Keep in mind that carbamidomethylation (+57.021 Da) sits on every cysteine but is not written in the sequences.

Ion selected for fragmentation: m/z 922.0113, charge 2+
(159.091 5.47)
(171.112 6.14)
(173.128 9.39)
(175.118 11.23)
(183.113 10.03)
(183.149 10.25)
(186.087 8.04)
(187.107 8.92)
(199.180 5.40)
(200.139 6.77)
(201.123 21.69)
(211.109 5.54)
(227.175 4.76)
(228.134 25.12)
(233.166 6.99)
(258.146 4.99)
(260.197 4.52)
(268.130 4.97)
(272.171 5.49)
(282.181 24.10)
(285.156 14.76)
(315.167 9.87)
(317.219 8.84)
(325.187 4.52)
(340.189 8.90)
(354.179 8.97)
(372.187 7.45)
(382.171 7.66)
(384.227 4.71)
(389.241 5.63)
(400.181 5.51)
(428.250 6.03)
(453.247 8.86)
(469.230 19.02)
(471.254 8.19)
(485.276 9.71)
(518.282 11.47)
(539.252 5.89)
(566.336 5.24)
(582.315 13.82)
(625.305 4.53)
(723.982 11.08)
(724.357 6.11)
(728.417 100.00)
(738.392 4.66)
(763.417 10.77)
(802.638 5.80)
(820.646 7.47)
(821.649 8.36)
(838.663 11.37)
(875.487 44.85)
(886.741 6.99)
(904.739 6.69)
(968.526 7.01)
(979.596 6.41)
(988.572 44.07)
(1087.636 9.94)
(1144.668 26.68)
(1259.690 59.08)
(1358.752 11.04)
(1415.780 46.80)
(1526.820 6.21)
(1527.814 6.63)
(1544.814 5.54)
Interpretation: ISVQGVDGVLFPIEEIK
Chance of being right: 99%
PTMs: none
Formula: C85H139N19O26
Cleavages seen: 12 of 16
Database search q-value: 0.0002
Measured neutral mass: 1842.008 Da
Explained peaks:
260.20: y2+
389.24: y3+
518.28: y4+
728.42: y6+
875.49: y7+
988.57: y8+
1087.64: y9+
1144.67: y10+
1259.69: y11+
1358.75: y12+
1415.78: y13+
201.12: b2+
428.25: b4+
485.28: b5+
1526.82: y14-NH3+
763.42: y14-H2O++
183.11: b2-H2O+
282.18: b3-H2O+
566.34: b6-H2O+
173.13: a2+
186.09: int. QG
187.11: int. SV
200.14: int. VQ-CO
228.13: int. VQ
285.16: int. VQG
315.17: int. SVQ
340.19: int. PIE
372.19: int. SVQG
384.23: int. VQGV
400.18: int. QGVD
469.23: int. PIEE
582.32: int. PIEEI
1527.81: y14-NH3+ 13C

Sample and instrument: The origin of the sample is Nicotiana benthamiana. Peptides were generated by digestion with trypsin. The instrument in this experiment was Q Exactive; ions were fragmented by HCD.